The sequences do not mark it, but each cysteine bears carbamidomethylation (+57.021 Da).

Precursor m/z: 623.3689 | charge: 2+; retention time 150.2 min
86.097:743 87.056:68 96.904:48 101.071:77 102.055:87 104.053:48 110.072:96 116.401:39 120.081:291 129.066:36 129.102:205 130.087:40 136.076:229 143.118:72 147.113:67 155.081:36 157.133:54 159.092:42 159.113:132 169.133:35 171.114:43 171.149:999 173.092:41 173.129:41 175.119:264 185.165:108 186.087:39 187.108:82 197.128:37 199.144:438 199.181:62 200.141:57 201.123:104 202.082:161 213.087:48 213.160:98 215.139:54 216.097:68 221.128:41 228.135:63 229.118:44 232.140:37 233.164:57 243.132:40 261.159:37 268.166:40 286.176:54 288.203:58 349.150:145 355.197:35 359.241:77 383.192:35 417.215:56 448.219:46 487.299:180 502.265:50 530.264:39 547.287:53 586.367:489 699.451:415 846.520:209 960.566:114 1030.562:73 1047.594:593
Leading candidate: VVSNFIVQALR
Posterior probability: 0.99
Other possibilities: none
Chemical formula: C57H96N16O15; Monoisotopic mass: 1244.7241 Da; Intensity explained: 76%; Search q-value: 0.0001; Stretches of unproven order: none
Fragment assignments:
  86.097 L/I immonium
  87.056 N immonium
  101.071 Q immonium
  120.081 F immonium
  159.113 int VS-CO
  171.149 a2
  175.119 y1
  185.165 int IV-CO
  187.108 int VS
  199.144 b2
  200.141 int VQ-CO
  202.082 int SN
  213.160 int IV
  228.135 int VQ
  233.164 int FI-CO
  261.159 int FI
  268.166 b3-H2O
  286.176 b3
  288.203 y2
  349.150 int SNF
  359.241 y3
  383.192 b4-NH3
  448.219 int VSNF
  487.299 y4
  530.264 b5-NH3
  547.287 b5
  586.367 y5
  699.451 y6
  846.520 y7
  960.566 y8
  1030.562 y9-NH3
  1047.594 y9

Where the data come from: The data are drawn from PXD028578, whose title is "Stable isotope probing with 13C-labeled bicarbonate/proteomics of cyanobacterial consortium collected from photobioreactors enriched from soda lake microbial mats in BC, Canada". The protein sample was treated with trypsin for digestion. Mass spectrometer: Q Exactive. Fragmentation method: HCD.